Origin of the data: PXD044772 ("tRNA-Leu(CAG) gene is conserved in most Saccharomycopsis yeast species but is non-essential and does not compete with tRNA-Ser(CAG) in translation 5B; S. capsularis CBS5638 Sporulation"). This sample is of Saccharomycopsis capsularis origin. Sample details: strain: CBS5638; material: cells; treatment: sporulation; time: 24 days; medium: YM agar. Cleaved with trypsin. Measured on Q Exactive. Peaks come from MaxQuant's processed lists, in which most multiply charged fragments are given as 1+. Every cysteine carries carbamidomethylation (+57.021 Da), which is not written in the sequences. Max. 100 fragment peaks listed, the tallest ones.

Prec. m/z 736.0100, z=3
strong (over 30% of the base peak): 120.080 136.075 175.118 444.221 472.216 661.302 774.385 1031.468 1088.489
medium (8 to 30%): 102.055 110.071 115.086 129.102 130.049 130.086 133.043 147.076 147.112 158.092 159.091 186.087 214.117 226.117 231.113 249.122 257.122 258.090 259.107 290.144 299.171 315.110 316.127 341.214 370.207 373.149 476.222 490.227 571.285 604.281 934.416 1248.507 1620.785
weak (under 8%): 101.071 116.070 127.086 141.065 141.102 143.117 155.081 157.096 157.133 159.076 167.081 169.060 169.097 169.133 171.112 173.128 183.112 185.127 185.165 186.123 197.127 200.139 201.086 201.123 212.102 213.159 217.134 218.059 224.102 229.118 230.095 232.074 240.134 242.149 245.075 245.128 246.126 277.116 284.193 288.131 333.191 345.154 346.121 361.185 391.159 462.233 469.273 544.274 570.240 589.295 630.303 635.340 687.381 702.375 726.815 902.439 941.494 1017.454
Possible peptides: {"EFGGVVLANACGPCIGQWDR": "secure"}
Theoretical neutral mass: 2205.0095 Da; Precursor error: -0.6 ppm; Bonds covered: 15 of 19; Measured neutral mass: 2205.008 Da
Assigned peaks: 661.302 y5, 1031.468 y8, 1088.489 y9, 175.118 y1, 120.080 imm(F), 472.216 b5-H2O, 774.385 y6, 373.149 b4-H2O, 186.087 internal AN, 249.122 a2, 259.107 b2-H2O, 129.102 internal GV-CO, 133.043 imm(C(cam)), 476.222 y3, 1248.507 y10, 571.285 b6-H2O, 290.144 y2, 934.416 y7, 258.090 internal PC, 316.127 b3-H2O, 257.122 internal ANA, 604.281 y4, 490.227 b5, 158.092 y1-NH3, 315.110 internal CGP, 214.117 internal GGV, 299.171 internal LAN, 159.091 imm(W), 102.055 a1, 370.207 internal LANA, 462.233 a5, 155.081 internal GP, 157.133 internal LA-CO, 185.127 internal LA, 185.165 internal VL-CO, 213.159 internal VL, 127.086 internal GP-CO, 361.185 internal FGGV, 277.116 b2, 171.112 internal IG, 284.193 internal VLA, 143.117 internal IG-CO, 589.295 b6, 230.095 internal PC-CO, 101.071 imm(Q), 218.059 internal CG, 702.375 b7, 157.096 internal GV, 391.159 b4, 232.074 internal AC